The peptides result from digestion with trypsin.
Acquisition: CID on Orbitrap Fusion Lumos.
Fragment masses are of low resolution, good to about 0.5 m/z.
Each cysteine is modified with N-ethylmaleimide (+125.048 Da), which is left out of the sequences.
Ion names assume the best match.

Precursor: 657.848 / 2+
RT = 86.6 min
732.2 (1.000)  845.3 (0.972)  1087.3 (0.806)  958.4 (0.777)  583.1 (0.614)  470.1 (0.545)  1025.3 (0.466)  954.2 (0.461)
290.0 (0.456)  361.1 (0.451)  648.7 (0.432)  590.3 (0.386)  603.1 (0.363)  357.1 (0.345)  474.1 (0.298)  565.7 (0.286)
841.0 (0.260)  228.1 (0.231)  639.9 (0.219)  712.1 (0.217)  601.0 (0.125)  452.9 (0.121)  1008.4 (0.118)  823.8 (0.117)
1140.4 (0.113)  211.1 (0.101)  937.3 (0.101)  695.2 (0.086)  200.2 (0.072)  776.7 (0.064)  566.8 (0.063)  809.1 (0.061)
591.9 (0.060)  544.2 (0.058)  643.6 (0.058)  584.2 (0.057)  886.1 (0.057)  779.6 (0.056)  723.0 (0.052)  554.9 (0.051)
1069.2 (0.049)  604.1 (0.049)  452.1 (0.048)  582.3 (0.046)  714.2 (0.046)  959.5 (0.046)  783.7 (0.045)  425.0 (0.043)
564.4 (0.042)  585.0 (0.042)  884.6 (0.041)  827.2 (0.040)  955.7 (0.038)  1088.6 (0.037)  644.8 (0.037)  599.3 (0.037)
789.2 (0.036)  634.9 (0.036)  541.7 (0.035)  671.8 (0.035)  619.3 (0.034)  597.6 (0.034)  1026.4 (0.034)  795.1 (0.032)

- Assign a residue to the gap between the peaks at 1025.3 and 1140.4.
  With a residue mass of 115.0, aspartate (D) matches the gap of 115.1.

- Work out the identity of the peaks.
  290.0 = y2, 361.1 = y3, 474.1 = y4, 603.1 = y5, 732.2 = y6, 845.3 = y7, 958.4 = y8, 1087.3 = y9, 544.2 = y9^2, 601.0 = y10^2, 228.1 = b2, 357.1 = b3, 470.1 = b4, 583.1 = b5, 712.1 = b6, 841.0 = b7, 954.2 = b8, 1025.3 = b9, 1140.4 = b10, 714.2 = y6-18, 827.2 = y7-18, 211.1 = b2-17, 452.1 = b4-18, 452.9 = b4-17, 695.2 = b6-17, 937.3 = b8-17, 1008.4 = b9-17, 648.7 = parent-18^2, 584.2 = b5 13C, 604.1 = y5 13C, 959.5 = y8 13C, 1026.4 = b9 13C

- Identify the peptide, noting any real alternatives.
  {"NLELIEEIADR": "99%"}

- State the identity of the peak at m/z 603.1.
  The signal at m/z 603.1 corresponds to y5, namely the last 5 residues (EIADR), charge 1+.